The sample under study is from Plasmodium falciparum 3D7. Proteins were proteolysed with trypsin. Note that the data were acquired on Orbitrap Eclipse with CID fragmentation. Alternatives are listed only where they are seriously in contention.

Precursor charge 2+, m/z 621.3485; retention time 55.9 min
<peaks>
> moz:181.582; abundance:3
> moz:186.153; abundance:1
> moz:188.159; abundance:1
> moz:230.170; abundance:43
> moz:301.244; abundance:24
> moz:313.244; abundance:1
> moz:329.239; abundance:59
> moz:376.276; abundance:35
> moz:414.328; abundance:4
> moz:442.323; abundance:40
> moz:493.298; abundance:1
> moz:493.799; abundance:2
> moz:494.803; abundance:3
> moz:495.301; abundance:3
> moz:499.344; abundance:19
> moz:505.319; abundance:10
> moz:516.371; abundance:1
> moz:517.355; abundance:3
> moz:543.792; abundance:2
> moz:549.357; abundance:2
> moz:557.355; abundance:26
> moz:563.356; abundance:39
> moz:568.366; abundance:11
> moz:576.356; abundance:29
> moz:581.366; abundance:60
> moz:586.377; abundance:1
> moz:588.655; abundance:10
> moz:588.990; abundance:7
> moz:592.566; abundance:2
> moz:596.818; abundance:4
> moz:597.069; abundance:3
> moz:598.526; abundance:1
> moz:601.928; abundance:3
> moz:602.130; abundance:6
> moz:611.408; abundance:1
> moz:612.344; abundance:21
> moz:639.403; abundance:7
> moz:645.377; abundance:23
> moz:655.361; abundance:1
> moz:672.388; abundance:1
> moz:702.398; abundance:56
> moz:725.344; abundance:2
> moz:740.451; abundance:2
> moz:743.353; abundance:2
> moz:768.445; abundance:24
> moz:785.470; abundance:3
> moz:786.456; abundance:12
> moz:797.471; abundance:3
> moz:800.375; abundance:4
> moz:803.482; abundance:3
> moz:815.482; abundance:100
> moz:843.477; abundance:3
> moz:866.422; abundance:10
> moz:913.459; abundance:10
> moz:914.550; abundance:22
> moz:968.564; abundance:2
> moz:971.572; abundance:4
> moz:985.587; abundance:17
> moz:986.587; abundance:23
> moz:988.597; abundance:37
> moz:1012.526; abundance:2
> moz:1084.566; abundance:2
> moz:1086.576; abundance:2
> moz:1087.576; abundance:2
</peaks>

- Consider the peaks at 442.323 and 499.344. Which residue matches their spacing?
  The observed gap, 57.021, agrees with the residue mass of glycine (G), 57.021.

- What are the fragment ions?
  815.482 (y(6)-98); 329.239 (b(1)); 702.398 (y(5)-98); 230.170 (whole tag); 442.323 (b(2)); 376.276 (y(1)); 576.356 (y(3)); 301.244 (a(1)); 768.445 (b(6)-98); 645.377 (y(4)-98); 612.344 (p-18^2+); 499.344 (b(3)); 568.366 (b(4)-98); 866.422 (b(6)); 913.459 (y(6)); 505.319 (y(2)); 639.403 (b(5)-98); 414.328 (a(2)); 800.375 (y(5)); 725.344 (y(4)-18); 743.353 (y(4))

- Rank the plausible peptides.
  (+229.16)-VIGS(+79.97)AEK(+229.16)
Assignment confidence: 99%

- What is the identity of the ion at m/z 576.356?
  The ion y(3) accounts for m/z 576.356: the last 3 residues (AEK), charge 1+.